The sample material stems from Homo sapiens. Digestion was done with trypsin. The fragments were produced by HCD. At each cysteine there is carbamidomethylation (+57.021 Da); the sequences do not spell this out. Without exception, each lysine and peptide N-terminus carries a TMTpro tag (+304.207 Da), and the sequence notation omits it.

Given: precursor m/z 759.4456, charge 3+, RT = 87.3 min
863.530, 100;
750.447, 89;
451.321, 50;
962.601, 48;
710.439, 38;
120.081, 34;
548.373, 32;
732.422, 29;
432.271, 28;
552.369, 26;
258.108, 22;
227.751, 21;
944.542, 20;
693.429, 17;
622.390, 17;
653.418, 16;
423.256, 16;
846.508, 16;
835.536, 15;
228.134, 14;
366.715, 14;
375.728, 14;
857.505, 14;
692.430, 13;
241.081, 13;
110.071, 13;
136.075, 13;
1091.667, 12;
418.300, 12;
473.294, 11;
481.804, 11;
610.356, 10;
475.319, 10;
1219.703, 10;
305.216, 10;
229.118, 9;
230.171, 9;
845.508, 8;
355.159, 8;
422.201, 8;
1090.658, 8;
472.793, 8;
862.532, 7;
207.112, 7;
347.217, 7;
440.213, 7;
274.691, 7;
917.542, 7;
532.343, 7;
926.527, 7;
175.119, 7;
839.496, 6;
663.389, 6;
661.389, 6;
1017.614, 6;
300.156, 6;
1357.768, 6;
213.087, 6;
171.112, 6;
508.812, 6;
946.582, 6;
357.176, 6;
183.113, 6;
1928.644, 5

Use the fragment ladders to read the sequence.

The neutral mass calculated from the precursor m/z 759.4456 and charge 3+ is 2275.315 Da.

y ions: C-terminus first, starting mass water plus a proton (19.018):
y1 451.321: +432.303 = K(+304.21)
y2 552.369: +101.048 = T
y3 653.418: +101.049 = T
y4 710.439: +57.021 = G
y5 857.505: +147.066 = F
y6 944.542: +87.037 = S
Step from the last y ion to MH+: 1331.78 = residues left unassigned

b ladder as read from the N-terminus, with a proton (1.007) as the base:
b1 418.300: +417.293 = L/I with the terminal +304.21
b2 475.319: +57.019 = G
b3 622.390: +147.071 = F
b4 693.429: +71.039 = A
b5 750.447: +57.018 = G
b6 863.530: +113.083 = L/I
b7 962.601: +99.071 = V
b8 1090.658: +128.057 = Q
b9 1219.703: +129.045 = E

Given the precursor mass, the b ion at 1219.703 and the y ion at 944.542 break bonds that are 113.08 apart: L/I

The assignment is LGFAGLVQEISFGTTK, and calculation gives its mass as 2275.307 Da. The ladders do not distinguish L from I.

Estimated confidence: 99%
Matched peaks:
  451.321 y1+
  552.369 y2+
  653.418 y3+
  710.439 y4+
  857.505 y5+
  944.542 y6+
  418.300 b1+
  475.319 b2+
  622.390 b3+
  693.429 b4+
  750.447 b5+
  863.530 b6+
  962.601 b7+
  1090.658 b8+
  1219.703 b9+
  692.430 y4-H2O+
  839.496 y5-H2O+
  926.527 y6-H2O+
  835.536 a6+
  171.112 int GL
  228.134 int VQ
  258.108 int QE
  357.176 int VQE
  120.081 immonium F
  305.216 cleaved tag